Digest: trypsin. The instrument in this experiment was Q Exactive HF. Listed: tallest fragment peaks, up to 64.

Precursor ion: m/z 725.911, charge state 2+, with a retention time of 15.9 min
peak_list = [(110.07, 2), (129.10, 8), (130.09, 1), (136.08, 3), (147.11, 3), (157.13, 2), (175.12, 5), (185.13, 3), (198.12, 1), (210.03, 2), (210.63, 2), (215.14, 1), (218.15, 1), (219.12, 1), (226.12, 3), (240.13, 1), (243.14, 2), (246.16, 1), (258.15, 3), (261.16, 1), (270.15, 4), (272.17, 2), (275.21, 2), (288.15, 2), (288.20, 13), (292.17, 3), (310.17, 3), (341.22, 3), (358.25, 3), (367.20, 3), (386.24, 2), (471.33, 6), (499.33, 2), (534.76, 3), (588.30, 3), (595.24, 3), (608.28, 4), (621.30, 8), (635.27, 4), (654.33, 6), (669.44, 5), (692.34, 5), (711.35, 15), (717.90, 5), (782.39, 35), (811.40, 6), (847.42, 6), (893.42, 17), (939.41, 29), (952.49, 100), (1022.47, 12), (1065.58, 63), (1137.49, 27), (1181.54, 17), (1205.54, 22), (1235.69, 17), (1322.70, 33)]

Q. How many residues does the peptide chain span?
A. 14 residues in total.

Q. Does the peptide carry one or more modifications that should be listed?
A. No reportable modification.

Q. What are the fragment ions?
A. 110.07 = H immonium, 157.13 = IA-CO internal, 175.12 = y(1), 185.13 = IA internal, 198.12 = b(2)-H2O, 240.13 = SGL-H2O internal, 258.15 = SGL internal, 288.20 = y(2), 341.22 = GLLG internal, 358.25 = a(4), 386.24 = b(4), 471.33 = a(5), 499.33 = b(5), 654.33 = y(5), 711.35 = y(6), 782.39 = y(7), 952.49 = y(9), 1065.58 = y(10), 1235.69 = y(12)

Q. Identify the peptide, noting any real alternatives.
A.
1. KSGLLGIAGHNDLR (0.99)

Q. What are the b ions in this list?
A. b4 and b5.

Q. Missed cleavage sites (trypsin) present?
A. 1 left uncut: after K1.